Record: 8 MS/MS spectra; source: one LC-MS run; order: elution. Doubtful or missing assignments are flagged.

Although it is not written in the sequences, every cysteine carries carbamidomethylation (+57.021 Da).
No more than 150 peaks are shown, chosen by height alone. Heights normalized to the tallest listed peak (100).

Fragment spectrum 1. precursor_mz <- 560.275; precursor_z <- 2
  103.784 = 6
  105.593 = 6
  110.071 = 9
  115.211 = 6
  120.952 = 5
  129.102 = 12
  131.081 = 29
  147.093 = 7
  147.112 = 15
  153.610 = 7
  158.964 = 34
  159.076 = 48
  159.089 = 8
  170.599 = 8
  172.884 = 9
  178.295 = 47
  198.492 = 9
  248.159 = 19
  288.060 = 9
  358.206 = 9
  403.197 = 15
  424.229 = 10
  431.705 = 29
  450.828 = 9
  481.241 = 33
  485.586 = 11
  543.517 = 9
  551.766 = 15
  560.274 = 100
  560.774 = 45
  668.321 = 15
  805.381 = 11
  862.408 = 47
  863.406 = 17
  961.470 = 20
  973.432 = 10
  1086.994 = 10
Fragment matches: 560.274 [p²⁺], 159.076 [b2], 862.408 [y7], 560.774 [p²⁺ isotope], 481.241 [y8²⁺], 131.081 [a2], 431.705 [y7²⁺], 961.470 [y8], 248.159 [y2], 863.406 [y7 isotope], 668.321 [y5], 147.112 [y1], 403.197 [y6²⁺], 551.766 [p-NH3²⁺], 129.102 [y1-H2O], 805.381 [y6], 973.432 [b9], 358.206 [y3-H2O], 110.071 [imm H]
ID: SAVGHEYQTK - 99%
Calculated mass: 1118.5356 Da
Explained intensity: 70%
Observed mass: 1118.535 Da

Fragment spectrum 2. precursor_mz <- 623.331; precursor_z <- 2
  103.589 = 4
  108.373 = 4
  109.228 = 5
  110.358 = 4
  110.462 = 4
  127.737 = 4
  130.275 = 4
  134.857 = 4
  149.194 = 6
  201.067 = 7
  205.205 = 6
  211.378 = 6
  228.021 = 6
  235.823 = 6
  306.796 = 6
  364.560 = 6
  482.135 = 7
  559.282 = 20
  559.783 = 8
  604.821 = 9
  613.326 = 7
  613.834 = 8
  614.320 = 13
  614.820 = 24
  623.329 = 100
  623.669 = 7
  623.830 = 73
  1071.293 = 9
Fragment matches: no ion series assigned
ID: no confident match
Observed mass: 1244.647 Da

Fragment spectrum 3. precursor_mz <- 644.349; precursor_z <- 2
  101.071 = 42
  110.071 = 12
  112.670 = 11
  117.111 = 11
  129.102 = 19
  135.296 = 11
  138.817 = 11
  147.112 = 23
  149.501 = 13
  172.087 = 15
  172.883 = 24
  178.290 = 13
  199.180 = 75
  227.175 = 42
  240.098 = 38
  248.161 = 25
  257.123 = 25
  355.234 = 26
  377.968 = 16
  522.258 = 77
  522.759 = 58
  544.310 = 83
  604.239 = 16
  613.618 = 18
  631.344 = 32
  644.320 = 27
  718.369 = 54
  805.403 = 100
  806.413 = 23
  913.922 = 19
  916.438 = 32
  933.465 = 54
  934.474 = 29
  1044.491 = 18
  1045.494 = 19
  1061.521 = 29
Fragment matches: 805.403 [y8], 544.310 [y5], 522.258 [y10-H2O²⁺], 199.180 [a2], 522.759 [y10-H2O²⁺ isotope], 718.369 [y7], 933.465 [y9], 227.175 [b2], 101.071 [imm Q], 916.438 [y9-NH3], 631.344 [y6], 1061.521 [y10], 934.474 [y9 isotope], 355.234 [b3], 257.123 [internal-QQ], 248.161 [y2], 806.413 [y8 isotope], 147.112 [y1], 129.102 [y1-H2O], 1045.494 [y10-NH3 isotope], 1044.491 [y10-NH3]
ID: ILQQSSSPAQTK - 99%
Calculated mass: 1286.6830 Da
Explained intensity: 77%
Observed mass: 1286.683 Da

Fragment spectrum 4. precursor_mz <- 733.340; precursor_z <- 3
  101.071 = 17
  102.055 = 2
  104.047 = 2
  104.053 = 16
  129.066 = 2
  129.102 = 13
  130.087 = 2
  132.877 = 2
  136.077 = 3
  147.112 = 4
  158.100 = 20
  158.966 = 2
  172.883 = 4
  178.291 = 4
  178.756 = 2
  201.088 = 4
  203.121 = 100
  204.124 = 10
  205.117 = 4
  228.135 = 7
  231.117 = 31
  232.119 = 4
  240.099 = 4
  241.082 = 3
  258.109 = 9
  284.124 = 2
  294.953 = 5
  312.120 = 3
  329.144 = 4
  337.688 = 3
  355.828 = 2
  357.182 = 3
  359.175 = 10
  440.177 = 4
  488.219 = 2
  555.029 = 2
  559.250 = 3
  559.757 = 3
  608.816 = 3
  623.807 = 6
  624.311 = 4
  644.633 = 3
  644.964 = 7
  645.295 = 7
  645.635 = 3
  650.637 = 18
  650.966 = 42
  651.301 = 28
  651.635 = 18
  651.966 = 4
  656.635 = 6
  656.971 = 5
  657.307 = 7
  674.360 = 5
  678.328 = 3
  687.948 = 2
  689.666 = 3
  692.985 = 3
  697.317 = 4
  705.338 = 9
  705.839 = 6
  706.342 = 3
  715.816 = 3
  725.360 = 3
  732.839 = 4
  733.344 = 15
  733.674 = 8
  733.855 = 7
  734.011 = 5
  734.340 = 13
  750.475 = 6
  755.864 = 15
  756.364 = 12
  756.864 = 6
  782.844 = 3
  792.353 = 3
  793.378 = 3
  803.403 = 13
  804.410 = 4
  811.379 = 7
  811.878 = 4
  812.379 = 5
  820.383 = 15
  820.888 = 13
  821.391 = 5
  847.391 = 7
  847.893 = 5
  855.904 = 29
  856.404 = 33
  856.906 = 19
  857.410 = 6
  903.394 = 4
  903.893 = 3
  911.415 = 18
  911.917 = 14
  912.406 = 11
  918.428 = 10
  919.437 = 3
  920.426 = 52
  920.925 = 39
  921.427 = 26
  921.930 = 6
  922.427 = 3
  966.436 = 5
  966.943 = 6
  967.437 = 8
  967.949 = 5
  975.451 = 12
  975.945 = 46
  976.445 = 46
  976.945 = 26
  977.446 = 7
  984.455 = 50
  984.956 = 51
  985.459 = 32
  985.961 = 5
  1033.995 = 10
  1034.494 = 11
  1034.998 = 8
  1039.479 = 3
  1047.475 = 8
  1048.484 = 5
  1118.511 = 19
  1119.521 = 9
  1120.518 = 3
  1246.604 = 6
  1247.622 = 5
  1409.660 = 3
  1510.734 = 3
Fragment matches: 203.121 [a2], 920.426 [y15²⁺], 984.956 [y16²⁺ isotope], 984.455 [y16²⁺], 976.445 [y16-NH3²⁺ isotope], 975.945 [y16-NH3²⁺], 920.925 [y15²⁺ isotope], 856.404 [y14²⁺ isotope], 985.459 [y16²⁺ 2nd isotope], 231.117 [b2], 855.904 [y14²⁺], 976.945 [y16-NH3²⁺ 2nd isotope], 921.427 [y15²⁺ 2nd isotope], 856.906 [y14²⁺ 2nd isotope], 1118.511 [y9], 911.415 [y15-H2O²⁺], 101.071 [imm Q], 104.053 [imm M], 755.864 [y12²⁺], 820.383 [y13²⁺], 733.344 [p³⁺], 911.917 [y15-H2O²⁺ isotope], 820.888 [y13²⁺ isotope], 129.102 [y1-H2O], 803.403 [y6], 975.451 [y16-H2O²⁺], 756.364 [y12²⁺ isotope], 1034.494 [y17²⁺ isotope], 359.175 [b3], 918.428 [y7], 1033.995 [y17²⁺], 204.124 [a2 isotope], 258.109 [internal-QE], 1119.521 [y9 isotope], 705.338 [y11²⁺], 1047.475 [y8], 1034.998 [y17²⁺ 2nd isotope], 733.674 [p³⁺ isotope], 847.391 [y14-NH3²⁺], 657.307 [y16³⁺ 2nd isotope], 811.379 [y13-H2O²⁺], 228.135 [internal-VQ], 977.446 [y16-NH3²⁺ 3rd isotope], 623.807 [y10²⁺], 1246.604 [y10], 857.410 [y14²⁺ 3rd isotope], 921.930 [y15²⁺ 3rd isotope], 656.635 [y16³⁺], 756.864 [y12²⁺ 2nd isotope], 705.839 [y11²⁺ isotope], 985.961 [y16²⁺ 3rd isotope], 656.971 [y16³⁺ isotope], 847.893 [y14-NH3²⁺ isotope], 734.011 [p³⁺ 2nd isotope], 674.360 [y5], 1048.484 [y8 isotope], 812.379 [y13-H2O²⁺ 2nd isotope], 821.391 [y13²⁺ 2nd isotope], 624.311 [y10²⁺ isotope], 804.410 [y6 isotope], 201.088 [internal-EA], 232.119 [b2 isotope], 147.112 [y1], 329.144 [internal-QEA], 240.099 [internal-QE-H2O], 811.878 [y13-H2O²⁺ isotope], 559.757 [y9²⁺], 136.077 [imm Y], 1409.660 [y11], 1510.734 [y12], 919.437 [y7 isotope], 1120.518 [y9 2nd isotope], 689.666 [y17³⁺], 706.342 [y11²⁺ 2nd isotope], 559.250 [b5], 337.688 [y5²⁺], 488.219 [b4], 102.055 [imm E], 130.087 [y1-NH3]
ID: MVQEAETYKAEDEQQRDK - 99%
Calculated mass: 2196.9957 Da
Explained intensity: 77%
Observed mass: 2196.998 Da

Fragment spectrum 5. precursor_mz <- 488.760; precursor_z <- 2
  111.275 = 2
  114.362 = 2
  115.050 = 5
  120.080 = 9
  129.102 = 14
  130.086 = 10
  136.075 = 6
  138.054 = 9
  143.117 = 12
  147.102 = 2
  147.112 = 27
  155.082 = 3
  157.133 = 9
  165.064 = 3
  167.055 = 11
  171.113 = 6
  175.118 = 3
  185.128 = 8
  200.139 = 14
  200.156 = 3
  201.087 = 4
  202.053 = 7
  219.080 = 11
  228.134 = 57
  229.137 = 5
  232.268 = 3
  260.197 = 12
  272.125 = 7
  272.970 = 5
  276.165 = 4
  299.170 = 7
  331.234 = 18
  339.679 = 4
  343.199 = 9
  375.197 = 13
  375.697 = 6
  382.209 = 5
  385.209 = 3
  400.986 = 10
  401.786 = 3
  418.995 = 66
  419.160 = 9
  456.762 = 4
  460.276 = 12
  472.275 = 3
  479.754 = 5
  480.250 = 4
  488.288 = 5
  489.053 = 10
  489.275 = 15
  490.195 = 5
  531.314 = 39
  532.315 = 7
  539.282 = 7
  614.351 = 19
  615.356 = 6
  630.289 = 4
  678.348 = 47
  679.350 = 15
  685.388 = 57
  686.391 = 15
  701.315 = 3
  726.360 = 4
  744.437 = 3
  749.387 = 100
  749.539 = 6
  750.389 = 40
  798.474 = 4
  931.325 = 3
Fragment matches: 749.387 [y7], 228.134 [b3], 685.388 [y7-CH4SO], 678.348 [y6], 750.389 [y7 isotope], 531.314 [y5], 147.112 [y1], 614.351 [y6-CH4SO], 331.234 [y3], 686.391 [y7-CH4SO isotope], 679.350 [y6 isotope], 200.139 [a3], 129.102 [y1-H2O], 375.197 [y7²⁺], 460.276 [y4], 143.117 [internal-GI-CO], 260.197 [y2], 219.080 [internal-AM[Oxidation]], 130.086 [y1-NH3], 419.160 [internal-AM[Oxidation]AE], 343.199 [y7-CH4SO²⁺], 157.133 [internal-IA-CO], 185.128 [internal-IA], 299.170 [b4], 532.315 [y5 isotope], 272.125 [internal-AEA], 171.113 [internal-GI], 375.697 [y7²⁺ isotope], 615.356 [y6-CH4SO isotope], 229.137 [b3 isotope], 115.050 [b2], 382.209 [b5-CH4SO], 479.754 [p-H2O²⁺], 798.474 [y8-CH4SO], 480.250 [p-NH3²⁺], 456.762 [p-CH4SO²⁺], 339.679 [y6²⁺], 201.087 [internal-AE], 385.209 [internal-AEAL]
ID: GGIAM[Oxidation]AEALK - 99%
Calculated mass: 975.5059 Da
Explained intensity: 75%
Observed mass: 975.505 Da

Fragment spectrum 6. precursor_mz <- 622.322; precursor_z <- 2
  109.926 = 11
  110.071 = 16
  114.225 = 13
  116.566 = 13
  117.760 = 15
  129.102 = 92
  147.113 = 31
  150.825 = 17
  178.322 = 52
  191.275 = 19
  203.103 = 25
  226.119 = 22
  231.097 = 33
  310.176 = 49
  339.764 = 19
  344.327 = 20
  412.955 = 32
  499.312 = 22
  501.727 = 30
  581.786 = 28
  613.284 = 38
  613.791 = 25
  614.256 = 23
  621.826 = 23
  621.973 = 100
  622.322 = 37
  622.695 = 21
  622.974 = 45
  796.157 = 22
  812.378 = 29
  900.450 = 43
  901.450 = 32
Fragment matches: no ion series assigned
ID: not identified
Observed mass: 1242.629 Da

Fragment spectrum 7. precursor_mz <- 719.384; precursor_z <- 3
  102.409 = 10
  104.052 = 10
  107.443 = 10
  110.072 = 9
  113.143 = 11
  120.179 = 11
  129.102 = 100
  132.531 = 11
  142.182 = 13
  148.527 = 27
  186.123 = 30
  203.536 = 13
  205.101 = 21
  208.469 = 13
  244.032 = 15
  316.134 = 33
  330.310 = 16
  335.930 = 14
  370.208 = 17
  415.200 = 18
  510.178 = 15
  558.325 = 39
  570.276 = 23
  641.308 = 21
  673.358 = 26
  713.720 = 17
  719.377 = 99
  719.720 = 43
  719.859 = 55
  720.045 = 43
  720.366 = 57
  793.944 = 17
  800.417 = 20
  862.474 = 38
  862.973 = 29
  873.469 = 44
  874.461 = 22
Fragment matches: no ion series assigned
ID: not identified
Observed mass: 2155.130 Da

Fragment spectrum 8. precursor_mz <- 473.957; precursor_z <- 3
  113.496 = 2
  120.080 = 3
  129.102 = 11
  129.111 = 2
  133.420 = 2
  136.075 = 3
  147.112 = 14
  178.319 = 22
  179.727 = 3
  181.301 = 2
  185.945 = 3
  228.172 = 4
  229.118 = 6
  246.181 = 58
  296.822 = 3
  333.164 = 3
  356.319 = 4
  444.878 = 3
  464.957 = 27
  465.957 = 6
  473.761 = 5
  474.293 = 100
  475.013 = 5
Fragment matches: no ion series assigned
ID: unidentified
Observed mass: 1418.849 Da

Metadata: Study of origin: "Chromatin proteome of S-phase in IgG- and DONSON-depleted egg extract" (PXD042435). Origin (species): Xenopus laevis. Replicating chromatin from Xenopus laevis egg extract was isolated in mid S-phase to test the role of DONSON in DNA replication. Extract was immunodepleted with control IgG or DONSON antibodies, and the chromatin proteome was analysed by mass spectrometry after gel fractionation. Chromatin isolated, run 1 cm on 5-20% gradient gel, cut into 10 bands, in-gel trypsin digestion, nano LC-MS/MS 30 min gradient on Orbitrap Fusion Lumos, data-dependent acquisition. Sample conditions: material: egg extract replicating chromatin; fraction: band 07. Digestion of the proteins employed trypsin. Instrument for these spectra: Orbitrap Fusion Lumos.